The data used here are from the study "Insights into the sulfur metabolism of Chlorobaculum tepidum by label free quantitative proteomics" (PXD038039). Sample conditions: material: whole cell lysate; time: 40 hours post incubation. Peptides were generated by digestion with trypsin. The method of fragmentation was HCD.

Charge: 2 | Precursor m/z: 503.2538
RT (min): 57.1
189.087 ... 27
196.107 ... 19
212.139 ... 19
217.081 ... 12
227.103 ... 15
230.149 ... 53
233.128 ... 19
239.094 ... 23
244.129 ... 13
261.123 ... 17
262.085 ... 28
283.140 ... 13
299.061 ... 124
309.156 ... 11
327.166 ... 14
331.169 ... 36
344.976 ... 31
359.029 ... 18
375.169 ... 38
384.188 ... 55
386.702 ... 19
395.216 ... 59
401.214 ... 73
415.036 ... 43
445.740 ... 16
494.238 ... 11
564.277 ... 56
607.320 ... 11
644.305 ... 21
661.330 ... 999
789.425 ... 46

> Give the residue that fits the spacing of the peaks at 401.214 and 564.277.
The interval measures 163.063 and matches tyrosine (Y), residue mass 163.063.

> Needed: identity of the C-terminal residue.
Arginine (R).

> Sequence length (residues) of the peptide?
The peptide is 8 residues long.

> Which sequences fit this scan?
* DTKPYPER (prob. 99%)

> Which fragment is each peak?
189.087 -> a2, 212.139 -> internal TK-H2O, 217.081 -> b2, 227.103 -> internal PE, 230.149 -> internal TK, 233.128 -> internal PY-CO, 261.123 -> internal PY, 327.166 -> b3-H2O, 331.169 -> y5 2+, 384.188 -> y3-NH3, 386.702 -> y6-NH3 2+, 395.216 -> y6 2+, 401.214 -> y3, 445.740 -> y7 2+, 564.277 -> y4, 644.305 -> y5-NH3, 661.330 -> y5, 789.425 -> y6

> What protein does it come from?
Acetyl-coenzyme A carboxylase carboxyl transferase subunit beta (accD, Q8KC71), residues 87 to 94.

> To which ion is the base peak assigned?
m/z 661.330 is due to y5, that is, the last 5 residues (PYPER), charge 1+.

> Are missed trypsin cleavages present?
Zero.